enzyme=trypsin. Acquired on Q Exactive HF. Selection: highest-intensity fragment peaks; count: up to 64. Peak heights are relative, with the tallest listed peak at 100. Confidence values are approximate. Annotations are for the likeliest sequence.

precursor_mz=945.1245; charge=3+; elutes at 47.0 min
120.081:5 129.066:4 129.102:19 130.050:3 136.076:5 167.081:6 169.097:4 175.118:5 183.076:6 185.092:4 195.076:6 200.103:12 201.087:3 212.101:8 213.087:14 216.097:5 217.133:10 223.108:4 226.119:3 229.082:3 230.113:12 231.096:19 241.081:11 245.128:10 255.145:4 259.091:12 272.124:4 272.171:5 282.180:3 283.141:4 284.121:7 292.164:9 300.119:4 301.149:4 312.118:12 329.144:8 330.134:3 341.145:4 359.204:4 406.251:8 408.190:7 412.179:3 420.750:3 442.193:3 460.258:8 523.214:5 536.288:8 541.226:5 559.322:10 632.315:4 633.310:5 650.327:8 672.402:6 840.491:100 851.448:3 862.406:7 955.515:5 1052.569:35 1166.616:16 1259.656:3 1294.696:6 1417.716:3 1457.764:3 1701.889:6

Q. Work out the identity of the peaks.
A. 120.081 imm. F | 136.076 imm. Y | 167.081 internal SP-H2O | 169.097 internal PA | 175.118 y1 | 183.076 internal EA-H2O | 185.092 internal SP | 200.103 internal AQ | 201.087 internal EA | 212.101 internal NP | 213.087 internal PD | 216.097 internal QS | 217.133 internal PF-CO | 226.119 internal QP | 230.113 internal QT | 231.096 a2 | 241.081 b2-H2O | 245.128 internal PF | 255.145 y2-NH3 | 259.091 b2 | 272.171 y2 | 282.180 internal PAL | 283.141 internal AQT-H2O | 284.121 internal DPA | 292.164 internal YK | 301.149 internal AQT | 312.118 b3-H2O | 329.144 internal EAQ | 330.134 b3 | 359.204 y3 | 408.190 internal PFY | 420.750 y8²⁺ | 536.288 internal PFYK | 541.226 b5-H2O | 559.322 y5 | 650.327 internal PFYKN | 672.402 y6 | 840.491 y8 | 851.448 y15²⁺ | 955.515 y9 | 1052.569 y10 | 1166.616 y11 | 1294.696 y12 | 1457.764 y13 | 1701.889 y15

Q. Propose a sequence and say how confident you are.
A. EEAQTETQSQPFYKNPDPALVTSPR, 99%

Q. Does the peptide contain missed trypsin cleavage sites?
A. 1, C-terminal to K14.

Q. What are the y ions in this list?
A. y1, y2, y3, y5, y6, y8, y9, y10, y11, y12, y13 and y15.

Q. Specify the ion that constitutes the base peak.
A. For m/z 840.491, the assignment is y8: the last 8 residues (PALVTSPR), charge 1+.